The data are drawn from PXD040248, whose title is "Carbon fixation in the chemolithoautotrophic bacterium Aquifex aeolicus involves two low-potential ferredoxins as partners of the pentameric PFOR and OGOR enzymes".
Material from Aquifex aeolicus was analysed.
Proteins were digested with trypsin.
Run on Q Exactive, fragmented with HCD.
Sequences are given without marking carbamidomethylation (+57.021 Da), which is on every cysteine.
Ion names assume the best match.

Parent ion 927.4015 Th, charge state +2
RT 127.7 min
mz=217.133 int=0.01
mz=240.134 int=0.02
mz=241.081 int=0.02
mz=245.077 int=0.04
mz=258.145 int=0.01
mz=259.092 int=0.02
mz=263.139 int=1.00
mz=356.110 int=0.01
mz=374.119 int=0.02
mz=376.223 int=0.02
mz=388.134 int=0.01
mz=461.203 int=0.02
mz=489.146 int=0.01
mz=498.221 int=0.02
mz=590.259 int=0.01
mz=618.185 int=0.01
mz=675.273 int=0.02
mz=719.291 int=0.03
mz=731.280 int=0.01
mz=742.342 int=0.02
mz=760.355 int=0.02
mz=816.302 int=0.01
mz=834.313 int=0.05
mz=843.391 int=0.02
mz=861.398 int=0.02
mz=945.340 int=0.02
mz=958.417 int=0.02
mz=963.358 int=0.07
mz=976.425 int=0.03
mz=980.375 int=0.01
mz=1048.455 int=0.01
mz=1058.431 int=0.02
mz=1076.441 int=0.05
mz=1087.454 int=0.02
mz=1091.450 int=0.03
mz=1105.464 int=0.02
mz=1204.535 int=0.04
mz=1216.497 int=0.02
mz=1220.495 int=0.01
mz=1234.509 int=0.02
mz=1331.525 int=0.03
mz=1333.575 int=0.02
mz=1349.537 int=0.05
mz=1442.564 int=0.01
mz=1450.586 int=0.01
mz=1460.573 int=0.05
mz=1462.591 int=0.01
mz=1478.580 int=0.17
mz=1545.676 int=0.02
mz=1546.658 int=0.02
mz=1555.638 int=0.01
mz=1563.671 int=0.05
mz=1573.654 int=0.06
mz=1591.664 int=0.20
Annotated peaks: y2 (263.139), y3 (376.223), b2 (259.092), b3 (388.134), b6 (760.355), b7 (861.398), b8 (976.425), b9 (1105.464), b10 (1234.509), b11 (1349.537), b11++ (675.273), b12 (1478.580), b13 (1591.664), y9-H2O (1076.441), b2-H2O (241.081), b4-H2O (498.221), b6-H2O (742.342), b7-H2O (843.391), b8-H2O (958.417), b9-H2O (1087.454), b10-H2O (1216.497), b11-H2O (1331.525), b12-H2O (1460.573), b12-NH3++ (731.280), b13-H2O (1573.654), a12 (1450.586), a13 (1563.671), int. EK-H2O (240.134), int. DE (245.077), int. EK (258.145), int. DEE-H2O (356.110), int. DEE (374.119), int. PFTD (461.203), int. DEED (489.146), int. PFTDEE (719.291)
Peptide call: EEEKPFTDEEDEIPF, 99%
Modified residues: none
Formula: C82H116N16O33
Mass error: -0.3 ppm
Share of listed intensity explained: 85%
Cleavages seen: 10 of 14
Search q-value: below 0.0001
Protein match: Single-stranded DNA-binding protein (ssb, O66475)
Residues: 133-147